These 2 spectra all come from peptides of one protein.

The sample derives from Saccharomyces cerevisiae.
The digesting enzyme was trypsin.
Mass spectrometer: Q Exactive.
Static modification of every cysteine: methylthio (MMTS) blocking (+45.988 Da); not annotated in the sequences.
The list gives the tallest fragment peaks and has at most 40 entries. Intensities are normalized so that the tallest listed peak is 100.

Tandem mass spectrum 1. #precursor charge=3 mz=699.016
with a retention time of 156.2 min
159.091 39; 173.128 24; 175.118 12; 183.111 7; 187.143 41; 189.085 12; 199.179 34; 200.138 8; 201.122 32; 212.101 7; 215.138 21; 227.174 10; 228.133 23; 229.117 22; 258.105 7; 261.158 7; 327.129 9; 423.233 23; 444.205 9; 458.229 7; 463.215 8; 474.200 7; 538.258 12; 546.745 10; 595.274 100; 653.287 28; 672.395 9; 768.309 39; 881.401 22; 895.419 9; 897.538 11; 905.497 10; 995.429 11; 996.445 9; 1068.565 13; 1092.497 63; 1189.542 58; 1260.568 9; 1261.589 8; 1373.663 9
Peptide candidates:
* STSSVFILAPPNLDDDFTR, very high
Marked peaks: 175.118 (y1); 189.085 (b2); 199.179 (internal IL-28); 200.138 (internal NL-28); 201.122 (internal LD-28); 212.101 (internal PN); 227.174 (internal IL); 228.133 (internal NL); 229.117 (internal LD); 258.105 (b3-18); 261.158 (internal FI); 423.233 (y3); 444.205 (b5-18); 538.258 (y4); 546.745 (y9^2); 595.274 (y10^2); 653.287 (y5); 768.309 (y6); 881.401 (y7); 995.429 (y8); 1092.497 (y9); 1189.542 (y10); 1260.568 (y11); 1373.663 (y12)

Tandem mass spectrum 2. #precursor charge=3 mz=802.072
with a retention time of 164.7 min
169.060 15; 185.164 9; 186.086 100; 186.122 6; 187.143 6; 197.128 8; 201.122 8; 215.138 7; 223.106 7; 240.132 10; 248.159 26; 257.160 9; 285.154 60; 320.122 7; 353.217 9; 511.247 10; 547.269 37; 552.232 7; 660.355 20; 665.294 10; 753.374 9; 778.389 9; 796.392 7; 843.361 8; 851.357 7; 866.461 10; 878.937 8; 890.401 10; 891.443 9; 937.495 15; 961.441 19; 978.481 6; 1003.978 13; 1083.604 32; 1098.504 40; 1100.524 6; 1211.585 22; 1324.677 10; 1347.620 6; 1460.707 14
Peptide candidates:
* ANVISYFGDLLIHADDLPSDTK, very high
Marked peaks: 169.060 (b2-17); 186.086 (b2); 201.122 (internal IS); 248.159 (y2); 257.160 (a3); 285.154 (b3); 320.122 (internal FGD); 547.269 (y5); 660.355 (y6); 778.389 (y21^3); 796.392 (prec-17^3); 878.937 (y16^2); 890.401 (y8); 961.441 (y9); 1003.978 (y18^2); 1098.504 (y10); 1211.585 (y11); 1324.677 (y12)

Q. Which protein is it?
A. GTPase-activating protein BEM2/IPL2 (BEM2, P39960).